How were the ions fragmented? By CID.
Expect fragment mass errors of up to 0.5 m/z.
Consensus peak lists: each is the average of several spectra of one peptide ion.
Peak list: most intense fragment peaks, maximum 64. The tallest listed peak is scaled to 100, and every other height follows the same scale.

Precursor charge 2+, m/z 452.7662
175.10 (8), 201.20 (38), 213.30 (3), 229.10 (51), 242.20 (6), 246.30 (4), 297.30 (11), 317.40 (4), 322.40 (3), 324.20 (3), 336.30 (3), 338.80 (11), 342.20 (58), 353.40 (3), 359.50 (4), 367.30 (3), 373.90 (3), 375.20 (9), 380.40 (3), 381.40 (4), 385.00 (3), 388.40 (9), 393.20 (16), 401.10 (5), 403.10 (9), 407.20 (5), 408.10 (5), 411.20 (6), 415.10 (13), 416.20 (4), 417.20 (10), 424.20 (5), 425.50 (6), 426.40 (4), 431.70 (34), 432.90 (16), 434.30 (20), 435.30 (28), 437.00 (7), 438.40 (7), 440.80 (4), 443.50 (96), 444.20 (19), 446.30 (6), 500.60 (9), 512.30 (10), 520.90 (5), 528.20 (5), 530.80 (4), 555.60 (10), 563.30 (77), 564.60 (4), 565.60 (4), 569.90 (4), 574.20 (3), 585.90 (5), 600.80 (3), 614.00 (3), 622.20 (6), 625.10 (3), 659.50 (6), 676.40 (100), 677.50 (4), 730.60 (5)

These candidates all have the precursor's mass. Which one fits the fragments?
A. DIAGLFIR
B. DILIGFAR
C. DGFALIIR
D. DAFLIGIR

Candidate B: DILIGFAR. Number of matched b and y ions: 6 for A, 11 for B, 4 for C and 3 for D.

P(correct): 95%
Peak identities: 175.10 -> y1, 201.20 -> a2, 229.10 -> b2, 324.20 -> b3-H2O, 338.80 -> y6 2+, 342.20 -> b3, 375.20 -> y3-H2O, 393.20 -> y3, 443.50 -> precursor-H2O 2+, 512.30 -> b5, 563.30 -> y5, 676.40 -> y6, 677.50 -> y6 M+1